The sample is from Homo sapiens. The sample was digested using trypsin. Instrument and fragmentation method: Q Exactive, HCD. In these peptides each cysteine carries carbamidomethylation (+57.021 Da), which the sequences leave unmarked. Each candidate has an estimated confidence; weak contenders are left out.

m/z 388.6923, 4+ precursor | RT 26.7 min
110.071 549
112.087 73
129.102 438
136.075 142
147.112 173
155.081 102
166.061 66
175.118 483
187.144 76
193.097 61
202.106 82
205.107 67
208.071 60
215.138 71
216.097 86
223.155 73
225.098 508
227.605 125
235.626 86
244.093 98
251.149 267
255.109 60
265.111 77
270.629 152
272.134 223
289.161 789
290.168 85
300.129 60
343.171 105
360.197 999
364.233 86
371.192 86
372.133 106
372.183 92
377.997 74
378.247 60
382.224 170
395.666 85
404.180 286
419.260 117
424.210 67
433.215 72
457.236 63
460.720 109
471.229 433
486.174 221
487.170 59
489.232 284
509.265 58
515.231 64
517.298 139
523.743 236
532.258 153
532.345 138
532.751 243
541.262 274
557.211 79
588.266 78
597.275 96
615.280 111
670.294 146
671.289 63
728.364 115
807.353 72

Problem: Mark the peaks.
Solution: 175.118 y1 | 289.161 y2 | 360.197 y3 | 225.098 b2 | 372.133 b3 | 486.174 b4 | 557.211 b5 | 670.294 b6 | 807.353 b7 | 404.180 b7 2+ | 460.720 b8 2+ | 489.232 b9 2+ | 532.751 b10 2+ | 272.134 y2-NH3 | 343.171 y3-NH3 | 471.229 y4-NH3 | 615.280 y6-NH3 | 728.364 y7-NH3 | 433.215 y8-NH3 2+ | 395.666 b7-NH3 2+ | 523.743 b10-H2O 2+ | 588.266 b11-NH3 2+ | 216.097 internal-SQ | 223.155 internal-LH-CO | 251.149 internal-LH | 364.233 internal-LHL | 110.071 imm H | 112.087 imm R-NH3

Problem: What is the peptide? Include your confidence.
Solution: SHM[+15.9949]NALHLGSQANR
Probability correct: 0.99
Close rivals: none

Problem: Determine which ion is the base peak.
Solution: That peak, m/z 360.197, is y3: the last 3 residues (ANR), charge 1+.

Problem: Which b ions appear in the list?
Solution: b2, b3, b4, b5, b6, b7, b8, b9 and b10.

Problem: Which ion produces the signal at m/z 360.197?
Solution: At m/z 360.197: y3, corresponding to the last 3 residues (ANR), charge 1+.

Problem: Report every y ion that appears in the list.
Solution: y1, y2 and y3.